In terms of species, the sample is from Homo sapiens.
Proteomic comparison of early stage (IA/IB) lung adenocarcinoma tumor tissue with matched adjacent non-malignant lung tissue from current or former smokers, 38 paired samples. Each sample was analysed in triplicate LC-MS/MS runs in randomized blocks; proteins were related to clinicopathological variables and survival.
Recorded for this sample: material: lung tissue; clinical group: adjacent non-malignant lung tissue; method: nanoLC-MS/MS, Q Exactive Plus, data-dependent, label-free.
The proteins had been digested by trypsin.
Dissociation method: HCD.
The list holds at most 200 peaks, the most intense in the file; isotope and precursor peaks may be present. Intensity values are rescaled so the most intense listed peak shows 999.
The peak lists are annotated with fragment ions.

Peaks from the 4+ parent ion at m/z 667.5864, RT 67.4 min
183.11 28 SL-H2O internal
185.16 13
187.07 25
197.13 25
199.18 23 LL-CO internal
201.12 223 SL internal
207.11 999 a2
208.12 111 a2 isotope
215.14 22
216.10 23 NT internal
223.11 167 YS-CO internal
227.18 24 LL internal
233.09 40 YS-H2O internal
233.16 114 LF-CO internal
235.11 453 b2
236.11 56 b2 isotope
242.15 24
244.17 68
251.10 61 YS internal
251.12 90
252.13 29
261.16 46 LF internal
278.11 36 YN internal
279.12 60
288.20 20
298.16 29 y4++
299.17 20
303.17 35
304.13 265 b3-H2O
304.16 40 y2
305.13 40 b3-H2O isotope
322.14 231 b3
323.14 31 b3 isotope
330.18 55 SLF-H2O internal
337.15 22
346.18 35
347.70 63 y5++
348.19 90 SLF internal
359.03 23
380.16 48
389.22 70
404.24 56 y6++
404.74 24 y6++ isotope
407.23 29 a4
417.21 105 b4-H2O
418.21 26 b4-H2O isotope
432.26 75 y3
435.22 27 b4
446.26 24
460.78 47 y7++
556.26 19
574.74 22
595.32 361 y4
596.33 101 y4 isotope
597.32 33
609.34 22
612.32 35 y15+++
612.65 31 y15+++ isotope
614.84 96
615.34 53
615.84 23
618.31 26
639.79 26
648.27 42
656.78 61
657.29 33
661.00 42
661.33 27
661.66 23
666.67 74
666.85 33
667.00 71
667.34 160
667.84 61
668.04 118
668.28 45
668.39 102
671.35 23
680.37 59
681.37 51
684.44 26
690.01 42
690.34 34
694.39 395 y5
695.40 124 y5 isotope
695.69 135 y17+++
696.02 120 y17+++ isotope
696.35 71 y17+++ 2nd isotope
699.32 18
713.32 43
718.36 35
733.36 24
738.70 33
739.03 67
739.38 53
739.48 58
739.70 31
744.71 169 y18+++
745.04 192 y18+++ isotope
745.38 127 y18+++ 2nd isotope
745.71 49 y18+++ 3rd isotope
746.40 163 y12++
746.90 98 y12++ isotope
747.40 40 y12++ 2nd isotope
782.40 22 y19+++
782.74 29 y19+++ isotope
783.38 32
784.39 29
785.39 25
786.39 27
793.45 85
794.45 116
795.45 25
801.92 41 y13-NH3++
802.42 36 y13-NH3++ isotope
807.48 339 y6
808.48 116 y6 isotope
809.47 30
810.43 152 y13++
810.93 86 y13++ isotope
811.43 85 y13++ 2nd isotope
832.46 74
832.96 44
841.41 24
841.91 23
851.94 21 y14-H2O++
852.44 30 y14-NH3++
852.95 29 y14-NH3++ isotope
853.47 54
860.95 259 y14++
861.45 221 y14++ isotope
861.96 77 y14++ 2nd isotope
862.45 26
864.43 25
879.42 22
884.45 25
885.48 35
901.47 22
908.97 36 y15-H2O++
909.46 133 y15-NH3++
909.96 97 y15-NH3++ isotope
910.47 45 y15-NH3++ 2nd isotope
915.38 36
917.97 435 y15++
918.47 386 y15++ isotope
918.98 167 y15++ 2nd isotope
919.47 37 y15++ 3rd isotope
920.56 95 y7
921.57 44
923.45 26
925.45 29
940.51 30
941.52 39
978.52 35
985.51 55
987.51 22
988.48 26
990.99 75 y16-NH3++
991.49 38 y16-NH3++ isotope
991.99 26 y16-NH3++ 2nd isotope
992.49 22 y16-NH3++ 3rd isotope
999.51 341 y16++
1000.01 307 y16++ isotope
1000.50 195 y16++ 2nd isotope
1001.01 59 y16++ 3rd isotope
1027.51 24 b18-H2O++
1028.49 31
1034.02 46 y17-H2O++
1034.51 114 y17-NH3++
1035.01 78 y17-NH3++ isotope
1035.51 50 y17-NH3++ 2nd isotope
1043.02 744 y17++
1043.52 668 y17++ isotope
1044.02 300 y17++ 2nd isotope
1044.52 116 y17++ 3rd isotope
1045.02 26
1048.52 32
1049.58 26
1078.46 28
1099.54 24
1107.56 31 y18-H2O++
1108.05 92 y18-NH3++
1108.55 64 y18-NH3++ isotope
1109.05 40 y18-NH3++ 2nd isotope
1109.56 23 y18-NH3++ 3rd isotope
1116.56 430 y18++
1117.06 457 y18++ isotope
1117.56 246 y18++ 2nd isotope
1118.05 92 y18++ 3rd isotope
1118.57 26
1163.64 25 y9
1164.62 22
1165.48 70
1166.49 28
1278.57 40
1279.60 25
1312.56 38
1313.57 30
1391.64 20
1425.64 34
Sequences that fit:
* AYSLFSYNTQGRDNELLVYKER picked at isotope +1	0.90
Share of listed intensity explained: 77%; Source protein: Serum amyloid P-component (APCS, P02743); Residues: 65-86; Precursor neutral mass: 2666.316 Da (M+1 peak); Stretches of unproven order: A1-Y2, G11-D13, N14-E15, E21-R22